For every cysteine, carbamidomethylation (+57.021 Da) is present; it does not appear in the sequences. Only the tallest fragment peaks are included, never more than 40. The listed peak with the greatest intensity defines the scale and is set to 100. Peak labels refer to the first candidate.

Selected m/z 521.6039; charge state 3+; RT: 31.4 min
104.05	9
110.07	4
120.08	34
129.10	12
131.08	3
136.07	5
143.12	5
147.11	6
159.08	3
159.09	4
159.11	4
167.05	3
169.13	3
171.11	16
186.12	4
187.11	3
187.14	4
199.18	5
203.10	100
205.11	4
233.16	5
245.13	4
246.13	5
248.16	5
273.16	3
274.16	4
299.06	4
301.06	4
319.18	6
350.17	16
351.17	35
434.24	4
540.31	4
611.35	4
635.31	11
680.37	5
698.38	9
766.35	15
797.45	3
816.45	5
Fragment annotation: 147.11 -> y1+, 248.16 -> y2+, 434.24 -> y3+, 635.31 -> y5+, 766.35 -> y6+, 159.08 -> b2+, 540.31 -> b6+, 611.35 -> b7+, 698.38 -> b8+, 797.45 -> b9+, 129.10 -> y1-H2O+, 680.37 -> b8-H2O+, 131.08 -> a2+, 104.05 -> M immonium, 159.09 -> W immonium
Putative IDs:
- ASGKPVASVMNSWTK (99%)
Elemental formula: C68H111N19O21S | Explained intensity: 25% | Cleavages seen: 9 of 14 | Order not fixed by the main ion series: A1-S2, G3-V6, N11-S12

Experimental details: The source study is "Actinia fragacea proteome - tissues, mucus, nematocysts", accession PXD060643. organism=Actinia fragacea. Proteins were digested with trypsin. Fragment spectra were generated by HCD and measured on Q Exactive HF.